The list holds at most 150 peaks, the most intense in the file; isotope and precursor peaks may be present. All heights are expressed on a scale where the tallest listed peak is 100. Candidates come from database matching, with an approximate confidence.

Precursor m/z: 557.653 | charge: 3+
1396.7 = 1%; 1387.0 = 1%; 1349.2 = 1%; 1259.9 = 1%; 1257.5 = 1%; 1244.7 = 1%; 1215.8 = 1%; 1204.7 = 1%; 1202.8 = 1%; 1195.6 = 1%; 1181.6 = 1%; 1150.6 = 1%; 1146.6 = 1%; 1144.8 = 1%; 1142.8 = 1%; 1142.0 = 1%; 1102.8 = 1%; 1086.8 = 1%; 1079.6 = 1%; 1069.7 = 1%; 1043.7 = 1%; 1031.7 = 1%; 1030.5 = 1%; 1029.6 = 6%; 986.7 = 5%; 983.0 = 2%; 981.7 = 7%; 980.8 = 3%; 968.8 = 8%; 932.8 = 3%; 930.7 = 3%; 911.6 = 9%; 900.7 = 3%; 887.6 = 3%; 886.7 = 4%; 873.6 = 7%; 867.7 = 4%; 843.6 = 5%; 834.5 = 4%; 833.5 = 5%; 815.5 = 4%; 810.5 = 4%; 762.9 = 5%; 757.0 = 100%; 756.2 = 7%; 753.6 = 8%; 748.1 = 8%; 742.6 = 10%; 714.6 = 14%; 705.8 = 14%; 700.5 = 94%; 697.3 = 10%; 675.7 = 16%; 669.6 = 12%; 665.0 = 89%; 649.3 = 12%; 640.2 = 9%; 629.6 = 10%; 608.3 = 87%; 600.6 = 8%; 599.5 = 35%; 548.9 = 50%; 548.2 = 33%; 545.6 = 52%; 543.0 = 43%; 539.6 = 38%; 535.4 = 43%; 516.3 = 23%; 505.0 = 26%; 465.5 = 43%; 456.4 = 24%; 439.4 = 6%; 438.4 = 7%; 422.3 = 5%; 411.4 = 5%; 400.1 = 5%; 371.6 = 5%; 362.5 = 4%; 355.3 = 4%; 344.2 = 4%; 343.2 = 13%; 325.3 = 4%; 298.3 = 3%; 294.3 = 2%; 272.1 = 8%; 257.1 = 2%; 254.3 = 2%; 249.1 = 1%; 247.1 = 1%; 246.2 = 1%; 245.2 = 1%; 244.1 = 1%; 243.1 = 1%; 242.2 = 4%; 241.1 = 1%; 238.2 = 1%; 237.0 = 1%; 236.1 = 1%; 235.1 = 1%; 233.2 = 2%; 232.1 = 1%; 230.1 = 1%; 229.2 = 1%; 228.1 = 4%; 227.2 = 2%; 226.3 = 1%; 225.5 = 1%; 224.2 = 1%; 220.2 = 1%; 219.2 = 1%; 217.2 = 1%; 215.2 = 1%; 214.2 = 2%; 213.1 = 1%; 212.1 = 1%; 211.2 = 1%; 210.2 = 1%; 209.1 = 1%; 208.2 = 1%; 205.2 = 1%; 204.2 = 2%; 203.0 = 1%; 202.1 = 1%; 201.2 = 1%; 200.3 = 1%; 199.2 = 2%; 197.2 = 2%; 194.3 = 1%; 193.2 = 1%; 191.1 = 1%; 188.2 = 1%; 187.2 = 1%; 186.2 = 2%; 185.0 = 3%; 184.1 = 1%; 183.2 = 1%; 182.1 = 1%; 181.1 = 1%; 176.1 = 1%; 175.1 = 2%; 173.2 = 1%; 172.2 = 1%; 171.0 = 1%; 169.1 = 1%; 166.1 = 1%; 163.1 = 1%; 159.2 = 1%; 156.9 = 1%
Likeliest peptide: SALAILATSTPNEVKR
Reliability: near certain, 99%
Modifications: none; Chemical formula: C72H127N21O24; Explained intensity: 55%; Backbone bonds with an ion: 9 of 15; Precursor neutral mass: 1669.937 Da
Assigned peaks:
y1	175.1
y6	742.6
y7	843.6
y7^2+	422.3
y8	930.7
y9^2+	516.3
y11^2+	608.3
y12^2+	665.0
y13^2+	700.5
y14^2+	757.0
b3	272.1
b4	343.2
b5	456.4
b7	640.2
b10^2+	465.5
y10-H2O^2+	543.0
y11-H2O^2+	599.5
b3-H2O	254.3
b4-H2O	325.3
b9-H2O	810.5
b10-H2O	911.6
b11-H2O^2+ or y14^3+	505.0

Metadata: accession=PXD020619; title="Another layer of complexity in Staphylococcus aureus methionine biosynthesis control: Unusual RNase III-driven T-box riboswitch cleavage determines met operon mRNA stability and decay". The specimen is from Staphylococcus aureus subsp. aureus str. Newman. Experimental condition: strain: Newman; material: cells; medium: chemically defined medium without methionine; treatment: methionine addition after methionine deprivation; dose: 10 mM methionine. Proteolysis: trypsin. Fragment m/z values are accurate only to about 0.5.